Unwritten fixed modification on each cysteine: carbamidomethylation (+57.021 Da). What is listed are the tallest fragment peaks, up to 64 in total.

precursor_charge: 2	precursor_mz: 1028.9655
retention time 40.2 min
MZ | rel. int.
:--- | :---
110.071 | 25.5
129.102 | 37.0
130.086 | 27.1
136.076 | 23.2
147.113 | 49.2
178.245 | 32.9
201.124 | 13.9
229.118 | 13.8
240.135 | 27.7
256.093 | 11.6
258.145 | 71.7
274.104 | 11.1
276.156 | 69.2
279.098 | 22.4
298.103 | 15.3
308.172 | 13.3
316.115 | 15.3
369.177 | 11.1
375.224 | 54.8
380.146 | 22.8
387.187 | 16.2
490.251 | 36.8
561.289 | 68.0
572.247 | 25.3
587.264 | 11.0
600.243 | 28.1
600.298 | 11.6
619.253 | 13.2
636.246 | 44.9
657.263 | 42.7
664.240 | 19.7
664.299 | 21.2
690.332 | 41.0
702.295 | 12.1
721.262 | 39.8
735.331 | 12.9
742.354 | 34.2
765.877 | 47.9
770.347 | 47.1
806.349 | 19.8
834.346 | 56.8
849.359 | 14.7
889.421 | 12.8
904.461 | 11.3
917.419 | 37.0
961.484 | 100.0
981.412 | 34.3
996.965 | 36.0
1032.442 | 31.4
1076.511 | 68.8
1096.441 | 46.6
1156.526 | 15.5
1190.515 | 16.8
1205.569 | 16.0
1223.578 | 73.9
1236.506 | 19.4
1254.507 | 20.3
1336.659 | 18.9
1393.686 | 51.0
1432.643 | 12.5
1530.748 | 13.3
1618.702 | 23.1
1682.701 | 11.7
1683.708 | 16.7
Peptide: YDTM(ox)HGIFN(deam)GTIEADVEK
Est. probability: 0.99
Runners-up: nothing close
PTMs: oxidation on M4 and deamidation on N9; Calculated mass: 2055.9095 Da; Mass error: +3.4 ppm; Matched intensity: 87%; Bonds covered: 16 of 17; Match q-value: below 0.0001
Ion assignments:
  961.484 y9
  1223.578 y11
  258.145 y2-18
  276.156 y2
  1076.511 y10
  561.289 y5
  834.346 b7
  375.224 y3
  1393.686 y13
  147.113 y1
  765.877 y14^2
  770.347 b7-64
  1096.441 b9
  636.246 a5
  657.263 b6-64
  690.332 y6
  721.262 b6
  129.102 y1-18
  917.419 b8-64
  490.251 y4
  996.965 parent-64^2
  981.412 b8
  1032.442 b9-64
  600.243 b5-64
  130.086 y1-17
  110.071 imm. H
  136.076 imm. Y
  1618.702 b15-64
  380.146 b3
  279.098 b2
  1254.507 b11
  806.349 a7
  664.240 b5
  1236.506 b11-18
  1336.659 y12
  1190.515 b11-64
  1683.708 b15 13C
  387.187 internal N(deam)GTI
  1205.569 y11-18
  316.115 internal EAD
  298.103 internal EAD-18
  201.124 internal VE-28
  229.118 internal VE
  308.172 internal HGI
  1530.748 y14
  1432.643 b13-64
  1682.701 b15
  256.093 internal N(deam)GT-18
  904.461 y8
  274.104 internal N(deam)GT

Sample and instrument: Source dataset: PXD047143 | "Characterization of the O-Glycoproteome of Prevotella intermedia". Source organism: Prevotella intermedia ATCC 25611 = DSM 20706. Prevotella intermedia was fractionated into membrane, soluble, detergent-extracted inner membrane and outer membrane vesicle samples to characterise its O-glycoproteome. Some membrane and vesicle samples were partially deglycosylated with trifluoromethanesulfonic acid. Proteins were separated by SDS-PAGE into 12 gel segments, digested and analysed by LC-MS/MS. The sample: strain: ATCC 25611. Enzymatic digestion was performed using trypsin. Instrument: Orbitrap Fusion Lumos.